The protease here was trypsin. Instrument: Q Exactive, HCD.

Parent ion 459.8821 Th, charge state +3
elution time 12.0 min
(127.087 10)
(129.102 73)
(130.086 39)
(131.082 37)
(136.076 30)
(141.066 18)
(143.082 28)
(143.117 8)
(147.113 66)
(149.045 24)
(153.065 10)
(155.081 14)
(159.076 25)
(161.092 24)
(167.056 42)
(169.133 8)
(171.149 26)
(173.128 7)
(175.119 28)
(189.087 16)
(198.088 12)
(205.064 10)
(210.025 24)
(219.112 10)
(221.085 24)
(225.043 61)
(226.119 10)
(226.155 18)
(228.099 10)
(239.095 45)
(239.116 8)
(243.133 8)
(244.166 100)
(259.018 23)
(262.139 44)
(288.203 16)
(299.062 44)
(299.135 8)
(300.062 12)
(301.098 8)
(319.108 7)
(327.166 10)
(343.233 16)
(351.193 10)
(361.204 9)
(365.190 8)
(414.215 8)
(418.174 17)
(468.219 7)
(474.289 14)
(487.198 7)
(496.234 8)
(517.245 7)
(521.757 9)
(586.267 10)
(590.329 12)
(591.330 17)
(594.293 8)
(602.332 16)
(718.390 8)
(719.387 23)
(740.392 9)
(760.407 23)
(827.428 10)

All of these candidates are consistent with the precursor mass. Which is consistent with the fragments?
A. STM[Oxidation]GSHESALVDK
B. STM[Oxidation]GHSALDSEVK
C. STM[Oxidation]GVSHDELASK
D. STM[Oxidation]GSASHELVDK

D: STM[Oxidation]GSASHELVDK. How many b and y ions does each candidate match? 6 for A, 3 for B, 3 for C and 9 for D.

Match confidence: secure, 99%
Peak assignments: 129.10 -> y1-18 | 130.09 -> y1-17 | 147.11 -> y1 | 161.09 -> a2 | 189.09 -> b2 | 262.14 -> y2 | 361.20 -> y3 | 414.22 -> y7^2 | 474.29 -> y4 | 521.76 -> y10^2 | 586.27 -> y11-18^2 | 740.39 -> y6 | 827.43 -> y7